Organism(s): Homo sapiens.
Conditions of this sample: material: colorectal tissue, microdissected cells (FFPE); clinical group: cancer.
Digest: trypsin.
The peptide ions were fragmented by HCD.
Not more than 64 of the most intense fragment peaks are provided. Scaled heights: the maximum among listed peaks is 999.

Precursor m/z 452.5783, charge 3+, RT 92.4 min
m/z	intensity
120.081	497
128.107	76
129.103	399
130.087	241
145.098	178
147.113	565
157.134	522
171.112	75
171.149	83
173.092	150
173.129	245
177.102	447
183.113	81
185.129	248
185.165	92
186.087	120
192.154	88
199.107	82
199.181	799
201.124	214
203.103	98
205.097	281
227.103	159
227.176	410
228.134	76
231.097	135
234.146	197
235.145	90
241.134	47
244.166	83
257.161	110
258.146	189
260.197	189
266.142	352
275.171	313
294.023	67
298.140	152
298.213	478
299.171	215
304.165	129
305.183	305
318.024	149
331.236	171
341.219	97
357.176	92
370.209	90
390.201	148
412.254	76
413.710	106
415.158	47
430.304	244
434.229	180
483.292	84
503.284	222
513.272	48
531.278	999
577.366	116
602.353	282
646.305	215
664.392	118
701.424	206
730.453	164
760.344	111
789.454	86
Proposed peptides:
#1 LIAINANDPEASK [99%]
Formula: C58H98N16O21 | Error: +2.8 ppm | Explained intensity: 44% | Stretches of unproven order: I4-A6
Peak identities:
129.10	y1-H2O
130.09	y1-NH3
147.11	y1
199.18	a2
227.18	b2
234.15	y2
266.14	y5^2
298.14	internal PEA
298.21	b3
299.17	internal AIN
305.18	y3
370.21	internal AINA
412.25	internal IAIN
415.16	internal NAND
434.23	y4
513.27	y5-H2O
531.28	y5
646.31	y6
760.34	y7